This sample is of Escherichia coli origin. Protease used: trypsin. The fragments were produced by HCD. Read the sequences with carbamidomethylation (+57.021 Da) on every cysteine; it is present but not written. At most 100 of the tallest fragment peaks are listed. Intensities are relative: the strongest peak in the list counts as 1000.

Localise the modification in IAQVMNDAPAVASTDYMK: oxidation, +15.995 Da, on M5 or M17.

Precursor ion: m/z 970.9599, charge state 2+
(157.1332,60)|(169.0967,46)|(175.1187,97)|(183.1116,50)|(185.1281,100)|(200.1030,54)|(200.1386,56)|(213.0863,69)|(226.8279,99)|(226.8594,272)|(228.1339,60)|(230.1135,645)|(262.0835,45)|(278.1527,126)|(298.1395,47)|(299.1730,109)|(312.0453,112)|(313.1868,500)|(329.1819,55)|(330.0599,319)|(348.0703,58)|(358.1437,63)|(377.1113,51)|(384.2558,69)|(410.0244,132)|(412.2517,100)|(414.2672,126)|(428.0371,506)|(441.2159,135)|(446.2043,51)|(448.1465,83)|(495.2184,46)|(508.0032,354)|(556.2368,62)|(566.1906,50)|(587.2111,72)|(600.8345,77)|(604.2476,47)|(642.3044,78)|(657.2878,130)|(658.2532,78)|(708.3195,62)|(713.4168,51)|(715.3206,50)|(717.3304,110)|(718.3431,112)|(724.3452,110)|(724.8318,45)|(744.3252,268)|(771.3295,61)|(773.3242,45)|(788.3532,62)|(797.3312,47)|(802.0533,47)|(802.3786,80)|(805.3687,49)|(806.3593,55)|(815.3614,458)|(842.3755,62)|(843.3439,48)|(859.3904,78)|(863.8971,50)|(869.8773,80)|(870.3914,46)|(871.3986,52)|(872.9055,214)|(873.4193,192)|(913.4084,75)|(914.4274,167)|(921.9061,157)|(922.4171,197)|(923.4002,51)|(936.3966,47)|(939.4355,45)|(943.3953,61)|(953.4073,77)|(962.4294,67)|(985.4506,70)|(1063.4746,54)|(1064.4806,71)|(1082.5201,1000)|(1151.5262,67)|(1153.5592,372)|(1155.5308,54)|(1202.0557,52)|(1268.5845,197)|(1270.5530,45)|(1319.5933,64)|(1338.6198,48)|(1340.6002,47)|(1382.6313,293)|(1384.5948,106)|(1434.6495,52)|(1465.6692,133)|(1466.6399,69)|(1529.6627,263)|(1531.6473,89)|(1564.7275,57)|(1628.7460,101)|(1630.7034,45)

It is M5, and not M17, that fits y_7+ at 815.3614, y_10+ at 1082.5201 and y_11+ at 1153.5592. It is on M5, making the peptide IAQVM(ox)NDAPAVASTDYMK.

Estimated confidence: 0.99
Explained peaks: 1082.5201 is y_10+, 313.1868 is b_3+, 815.3614 is y_7+, 1153.5592 is y_11+, 1382.6313 is y_13+, 744.3252 is y_6+, 1529.6627 is y_14+, 1268.5845 is y_12+, 914.4274 is y_8+, 441.2159 is y_3+, 1465.6692 is y_14-CH4SO+, 657.2878 is y_5+, 278.1527 is y_2+, 299.1730 is int(AQV), 1628.7460 is y_15+, 185.1281 is b_2+, 412.2517 is b_4+, 448.1465 is int(M(ox)NDA), 869.8773 is y_16-H2O++, 859.3904 is b_8+, 985.4506 is y_9+, 962.4294 is parent-NH3++, 788.3532 is b_7+, 556.2368 is y_4+, 842.3755 is b_8-NH3+, 771.3295 is b_7-NH3+, 157.1332 is a_2+, 228.1339 is int(QV), 1564.7275 is y_15-CH4SO+, 200.1386 is int(QV-CO), 329.1819 is int(AVAS), 806.3593 is y_15-NH3++, 200.1030 is int(AQ), 446.2043 is int(AQVM(ox)), 377.1113 is int(M(ox)ND), 169.0967 is int(AP), 870.3914 is y_16-NH3++, 262.0835 is int(M(ox)N), 939.4355 is b_9-NH3+